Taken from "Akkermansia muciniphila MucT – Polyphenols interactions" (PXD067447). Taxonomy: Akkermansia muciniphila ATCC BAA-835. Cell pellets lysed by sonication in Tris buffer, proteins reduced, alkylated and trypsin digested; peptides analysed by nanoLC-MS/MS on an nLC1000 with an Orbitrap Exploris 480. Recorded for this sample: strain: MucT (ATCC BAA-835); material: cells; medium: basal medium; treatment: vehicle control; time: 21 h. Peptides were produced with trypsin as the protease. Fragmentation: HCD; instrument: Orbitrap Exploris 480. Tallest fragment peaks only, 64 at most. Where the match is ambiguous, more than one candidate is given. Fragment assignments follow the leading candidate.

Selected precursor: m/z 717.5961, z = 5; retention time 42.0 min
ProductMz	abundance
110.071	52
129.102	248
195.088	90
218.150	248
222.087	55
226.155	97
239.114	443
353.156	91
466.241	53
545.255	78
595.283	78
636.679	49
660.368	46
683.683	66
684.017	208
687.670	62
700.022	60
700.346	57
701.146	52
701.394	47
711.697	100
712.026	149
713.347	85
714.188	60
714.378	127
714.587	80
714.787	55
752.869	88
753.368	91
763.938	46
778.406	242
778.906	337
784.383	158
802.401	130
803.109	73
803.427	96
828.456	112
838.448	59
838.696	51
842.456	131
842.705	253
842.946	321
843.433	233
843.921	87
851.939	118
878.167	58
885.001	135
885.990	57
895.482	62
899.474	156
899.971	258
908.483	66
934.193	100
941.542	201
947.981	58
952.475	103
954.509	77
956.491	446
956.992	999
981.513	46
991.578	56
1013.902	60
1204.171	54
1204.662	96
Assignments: y2 +AK at 218.15, y6 at 660.37, y13(2+) at 763.94, y14(2+) +E at 828.46, y15(2+) +L at 885.00, y16(2+) +L at 941.54, y21(2+) at 1204.17, y21(3+) at 803.11, y23(3+) +PK at 878.17, y25(3+) +PA at 934.19, y28(3+) +PAA at 1013.90, b5 at 545.26, b7 +PA at 713.35, b8 +A at 784.38, b10 +PA at 952.48, b15(2+) at 752.87, b16(2+) +V at 802.40, b17(2+) +V at 851.94, b18(2+) +L at 908.48, y1-H2O at 129.10, b18-H2O(2+) at 899.47, b18-NH3(2+) at 899.97, parent-NH3(5+) at 714.19, internal-PK at 226.16, b15(2+) 13C at 753.37
Proposed peptide: KSEEAPAAPAPKPDDVVLLEQIRDILQKQADAK
Conf.: highly likely
Modified residues: none
Elemental formula: C157H263N43O52
Precursor error: +5.1 ppm
Intensity explained: 34%
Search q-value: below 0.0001
Organism: Akkermansia muciniphila